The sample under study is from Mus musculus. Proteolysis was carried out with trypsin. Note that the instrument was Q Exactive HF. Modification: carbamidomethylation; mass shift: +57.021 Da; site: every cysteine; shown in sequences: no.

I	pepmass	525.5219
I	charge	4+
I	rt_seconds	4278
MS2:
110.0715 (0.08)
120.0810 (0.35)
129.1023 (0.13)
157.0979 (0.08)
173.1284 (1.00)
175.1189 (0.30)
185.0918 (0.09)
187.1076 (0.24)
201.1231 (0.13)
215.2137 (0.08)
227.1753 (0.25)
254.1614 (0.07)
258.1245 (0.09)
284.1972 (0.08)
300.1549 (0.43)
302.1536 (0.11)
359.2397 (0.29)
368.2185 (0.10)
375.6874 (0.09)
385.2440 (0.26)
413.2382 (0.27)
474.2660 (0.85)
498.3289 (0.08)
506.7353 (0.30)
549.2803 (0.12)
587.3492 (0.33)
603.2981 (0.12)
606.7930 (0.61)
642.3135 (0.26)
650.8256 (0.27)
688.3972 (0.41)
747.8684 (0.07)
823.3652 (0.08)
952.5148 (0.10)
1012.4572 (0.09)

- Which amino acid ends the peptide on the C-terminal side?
  Arginine (R).

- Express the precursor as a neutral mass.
  2098.058 Da; that is (m/z − 1.00728) times 4.

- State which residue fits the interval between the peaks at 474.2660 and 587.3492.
  The gap equals 113.0832 and corresponds to leucine or isoleucine (L/I), which has a residue mass of 113.0841.

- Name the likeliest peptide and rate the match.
  SLPRPHDFFDAQTLDAIR 99%

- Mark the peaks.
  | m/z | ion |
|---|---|
| 173.1284 | a(2)+ |
| 474.2660 | y(4)+ |
| 606.7930 | b(10)++ |
| 300.1549 | int LDA |
| 120.0810 | F immonium |
| 587.3492 | y(5)+ |
| 175.1189 | y(1)+ |
| 359.2397 | y(3)+ |
| 413.2382 | int LDAI |
| 642.3135 | b(11)++ |
| 201.1231 | b(2)+ |
| 549.2803 | b(9)++ |
| 603.2981 | int PRPHD |
| 110.0715 | H immonium |
| 254.1614 | int PR |

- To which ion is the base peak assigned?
  The peak at m/z 173.1284 comes from a(2)+, that is, the first 2 residues (SL), charge 1+, minus CO.